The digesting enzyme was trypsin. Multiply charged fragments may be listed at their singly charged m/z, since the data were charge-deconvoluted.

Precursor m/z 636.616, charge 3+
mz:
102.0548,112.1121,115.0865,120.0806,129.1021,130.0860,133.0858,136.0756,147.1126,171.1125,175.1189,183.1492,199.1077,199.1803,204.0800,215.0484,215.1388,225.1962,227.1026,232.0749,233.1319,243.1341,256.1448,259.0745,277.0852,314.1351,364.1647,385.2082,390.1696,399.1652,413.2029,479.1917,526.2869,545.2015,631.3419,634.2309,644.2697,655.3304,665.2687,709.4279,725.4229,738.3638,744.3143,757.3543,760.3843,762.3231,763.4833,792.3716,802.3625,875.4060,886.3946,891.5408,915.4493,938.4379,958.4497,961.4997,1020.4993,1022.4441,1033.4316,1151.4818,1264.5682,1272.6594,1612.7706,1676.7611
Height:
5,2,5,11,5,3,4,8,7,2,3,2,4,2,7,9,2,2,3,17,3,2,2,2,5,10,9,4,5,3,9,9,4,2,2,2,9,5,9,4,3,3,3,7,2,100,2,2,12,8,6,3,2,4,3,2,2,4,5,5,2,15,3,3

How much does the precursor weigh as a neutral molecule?
1906.826 Da = 3 × (m/z − 1.00728).

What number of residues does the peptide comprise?
It contains 16 residues.

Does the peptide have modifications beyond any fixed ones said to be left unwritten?
Yes. Present: carbamidomethylation on C2, oxidation on M9 and carbamidomethylation on C15.

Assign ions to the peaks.
147.1126: y1, 364.1647: y3, 479.1917: y4, 665.2687: y5, 762.3231: y6, 875.4060: y7, 1022.4441: y8, 1151.4818: y9, 1264.5682: y10, 1676.7611: y14, 232.0749: b2, 545.2015: b5, 644.2697: b6, 757.3543: b7, 886.3946: b8, 1033.4316: b9, 129.1021: y1-H2O, 130.0860: y1-NH3, 744.3143: y6-H2O, 958.4497: y8-CH4SO, 1612.7706: y14-CH4SO, 204.0800: a2, 171.1125: PT-CO internal, 199.1077: PT internal, 215.1388: LE-CO internal, 243.1341: LE internal, 259.0745: EM[Oxidation]-H2O internal, 277.0852: EM[Oxidation] internal, 314.1351: PTD internal, 390.1696: LEM[Oxidation] internal, 399.1652: PWD internal, 413.2029: PTDV internal, 526.2869: PTDVL internal, 655.3304: PTDVLE internal, 102.0548: E immonium

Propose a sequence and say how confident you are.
{"AC[Carbamidomethyl]PTDVLEM[Oxidation]IPWDGC[Carbamidomethyl]K": "confident"}

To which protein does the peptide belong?
Photosystem I iron-sulfur center (psaC, Q3C1Q3, Nicotiana sylvestris), residues 20 to 35.

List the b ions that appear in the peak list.
b2, b5, b6, b7, b8 and b9.